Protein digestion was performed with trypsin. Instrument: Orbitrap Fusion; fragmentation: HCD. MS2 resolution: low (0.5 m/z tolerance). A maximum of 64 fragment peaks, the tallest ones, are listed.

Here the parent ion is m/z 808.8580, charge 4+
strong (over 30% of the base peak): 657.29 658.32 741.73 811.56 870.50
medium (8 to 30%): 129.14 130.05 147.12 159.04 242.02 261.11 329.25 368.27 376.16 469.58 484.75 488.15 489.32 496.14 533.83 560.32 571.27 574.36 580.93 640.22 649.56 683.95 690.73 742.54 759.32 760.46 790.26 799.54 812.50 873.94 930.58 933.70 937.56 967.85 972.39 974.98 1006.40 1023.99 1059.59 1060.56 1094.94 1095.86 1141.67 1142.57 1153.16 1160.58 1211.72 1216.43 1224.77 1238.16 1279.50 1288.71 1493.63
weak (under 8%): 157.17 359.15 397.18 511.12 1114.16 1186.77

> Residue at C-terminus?
Lysine, written K.

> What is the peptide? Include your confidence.
1. KEDGDTICSGPGMSDPRAGGDAADGSQPALDNK (0.99)

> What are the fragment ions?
{"y1": 147.12, "y2": 261.11, "y3": 376.16, "y4": 489.32, "y5": 560.32, "y6": 657.29, "y6(2+)": 329.25, "y18(2+)": 870.50, "y23(2+)": 1114.16, "b7": 759.32, "b10": 1006.40, "b12": 1160.58, "b15": 1493.63, "b17(2+)": 873.94, "b21(2+)": 1023.99, "b22(2+)": 1059.59, "b23(2+)": 1094.94, "b26(2+)": 1224.77, "b27(2+)": 1288.71, "y1-18": 129.14, "y3-17": 359.15, "y6-17": 640.22, "b27-18(2+)": 1279.50, "b12(2+) or y18(3+)": 580.93, "y24(2+) or b12-18": 1142.57, "y6 isotope": 658.32}

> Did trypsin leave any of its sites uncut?
2 found, after K1 and R17.

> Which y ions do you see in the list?
y1, y2, y3, y4, y5, y6, y18 and y23.

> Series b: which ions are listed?
b7, b10, b12, b15, b17, b21, b22, b23, b26 and b27.

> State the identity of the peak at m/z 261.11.
At m/z 261.11 the ion is y2, which denotes the last 2 residues (NK), charge 1+.